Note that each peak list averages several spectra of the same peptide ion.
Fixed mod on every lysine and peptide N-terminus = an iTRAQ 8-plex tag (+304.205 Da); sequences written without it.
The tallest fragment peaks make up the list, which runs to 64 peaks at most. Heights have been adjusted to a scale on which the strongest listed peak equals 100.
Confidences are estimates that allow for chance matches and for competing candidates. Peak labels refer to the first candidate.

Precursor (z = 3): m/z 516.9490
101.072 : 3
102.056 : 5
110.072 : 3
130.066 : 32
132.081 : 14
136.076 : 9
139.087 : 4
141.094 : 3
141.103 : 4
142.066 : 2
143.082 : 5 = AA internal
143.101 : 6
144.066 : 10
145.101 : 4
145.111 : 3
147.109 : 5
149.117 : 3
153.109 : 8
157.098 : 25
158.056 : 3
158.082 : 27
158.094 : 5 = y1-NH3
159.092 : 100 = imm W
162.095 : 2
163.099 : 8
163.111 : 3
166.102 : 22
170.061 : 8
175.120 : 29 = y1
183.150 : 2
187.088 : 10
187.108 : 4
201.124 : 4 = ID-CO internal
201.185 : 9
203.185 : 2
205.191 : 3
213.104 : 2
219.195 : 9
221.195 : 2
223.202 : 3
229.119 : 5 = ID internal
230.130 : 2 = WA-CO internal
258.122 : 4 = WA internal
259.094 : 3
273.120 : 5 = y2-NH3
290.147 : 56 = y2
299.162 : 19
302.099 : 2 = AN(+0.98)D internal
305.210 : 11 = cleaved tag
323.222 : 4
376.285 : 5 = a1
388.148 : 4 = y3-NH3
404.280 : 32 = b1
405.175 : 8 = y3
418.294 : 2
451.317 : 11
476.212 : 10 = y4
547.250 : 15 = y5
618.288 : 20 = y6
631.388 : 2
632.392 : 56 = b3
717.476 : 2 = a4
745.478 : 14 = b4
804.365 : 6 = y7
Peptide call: VIDIWAAAN(+0.98)DR
Est. probability: 99%
Not ruled out: none
Mods: deamidation on N9
Molecular formula: C62[13C]7H109N18[15N]O21
Share of listed intensity explained: 57%
Protein match: DNA-directed RNA polymerase subunit beta' (rpoC, P0A8T7)
Taxon: Escherichia coli
Order taken from the database: I2-D3

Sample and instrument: Material from Escherichia coli was analysed. Fragmentation: HCD.